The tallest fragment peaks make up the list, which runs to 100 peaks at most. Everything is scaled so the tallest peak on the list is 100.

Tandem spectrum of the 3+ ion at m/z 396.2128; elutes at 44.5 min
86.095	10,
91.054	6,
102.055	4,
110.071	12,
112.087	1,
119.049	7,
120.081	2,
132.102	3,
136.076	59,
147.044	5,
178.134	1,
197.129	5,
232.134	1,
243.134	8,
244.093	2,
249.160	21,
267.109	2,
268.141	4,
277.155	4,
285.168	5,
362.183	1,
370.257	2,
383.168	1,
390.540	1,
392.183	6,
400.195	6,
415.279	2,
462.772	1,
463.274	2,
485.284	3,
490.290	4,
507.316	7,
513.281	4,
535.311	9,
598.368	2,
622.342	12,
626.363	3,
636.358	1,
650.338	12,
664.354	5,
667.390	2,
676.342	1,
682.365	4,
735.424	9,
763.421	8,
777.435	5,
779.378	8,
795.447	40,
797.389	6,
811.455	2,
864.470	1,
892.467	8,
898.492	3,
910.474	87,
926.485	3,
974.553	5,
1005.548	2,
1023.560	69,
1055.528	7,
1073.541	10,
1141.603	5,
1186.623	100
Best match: YIDQRIHEL
Probability: 0.99
Precursor mass error: +2.0 ppm
Share of listed intensity explained: 76%
Bonds covered: 7 of 8
From protein: ATPase PAAT (PAAT, Q9H8K7)
Protein's organism: Homo sapiens
Residues whose order the peaks leave open: I6-H7
Ions assigned: {"immonium L/I": 86.095, "immonium E": 102.055, "immonium H": 110.071, "immonium R-NH3": 112.087, "y1": 132.102, "immonium Y": 136.076, "y2-H2O": 243.134, "internal DQ": 244.093, "a2": 249.160, "internal HE": 267.109, "b2": 277.155, "internal QR": 285.168, "parent-NH3+++": 390.540, "b3": 392.183, "internal DQR": 400.195, "internal IDQR": 513.281, "internal QRIH": 535.311, "y5": 667.390, "b5": 676.342, "y6-H2O": 777.435, "y6": 795.447, "y7-H2O": 892.467, "a7": 898.492, "y7": 910.474, "b7": 926.485, "y8-H2O": 1005.548, "y8": 1023.560, "b8": 1055.528, "parent": 1186.623}

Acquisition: The sample under study is from Homo sapiens. Recorded for this sample: run type: fraction series; strain: SK-N-MC expressing HLA-A*02:01; material: cells; health: Ewing sarcoma; treatment: untreated; extract: HLA class I peptides (bb7.2 immunoprecipitation); fraction: 8. Protease treatment was omitted before the peptides were measured. Measurements were performed with Orbitrap Fusion as the instrument.